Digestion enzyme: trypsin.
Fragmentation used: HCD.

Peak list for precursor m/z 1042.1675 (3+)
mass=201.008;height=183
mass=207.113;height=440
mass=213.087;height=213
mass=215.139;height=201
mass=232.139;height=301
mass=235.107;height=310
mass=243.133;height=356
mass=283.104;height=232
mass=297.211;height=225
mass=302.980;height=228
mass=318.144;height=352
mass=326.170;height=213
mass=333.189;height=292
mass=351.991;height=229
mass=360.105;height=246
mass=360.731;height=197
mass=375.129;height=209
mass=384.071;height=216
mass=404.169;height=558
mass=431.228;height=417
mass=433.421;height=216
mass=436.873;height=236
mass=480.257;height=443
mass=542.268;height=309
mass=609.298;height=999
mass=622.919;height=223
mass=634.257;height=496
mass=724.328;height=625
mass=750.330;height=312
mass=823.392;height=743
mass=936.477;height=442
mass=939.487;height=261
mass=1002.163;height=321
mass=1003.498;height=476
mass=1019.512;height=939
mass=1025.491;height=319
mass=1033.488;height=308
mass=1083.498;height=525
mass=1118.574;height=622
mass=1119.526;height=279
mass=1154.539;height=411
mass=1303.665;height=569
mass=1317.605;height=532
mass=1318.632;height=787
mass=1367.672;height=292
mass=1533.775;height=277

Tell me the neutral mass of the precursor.
(m/z − 1.00728) × 3 = 3123.481 Da.

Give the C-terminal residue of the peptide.
R = arginine.

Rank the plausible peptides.
AYTLFAKDDEYVVQNGQVM(+15.99)IVDEFTGR
Assignment confidence: 0.99

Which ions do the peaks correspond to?
232.139 y2, 333.189 y3, 480.257 y4, 609.298 y5, 724.328 y6, 823.392 y7, 936.477 y8, 1083.498 y9, 542.268 y9^2+, 1367.672 y12, 235.107 b2, 1025.491 b9, 1154.539 b10, 1317.605 b11, 1019.512 y9-CH4SO, 1303.665 y12-CH4SO, 318.144 b3-H2O, 431.228 b4-H2O, 207.113 a2, 215.139 int(TL), 360.105 int(DDE)

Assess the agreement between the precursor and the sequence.
Theory gives m/z 1042.1692; the error is then -1.7 ppm.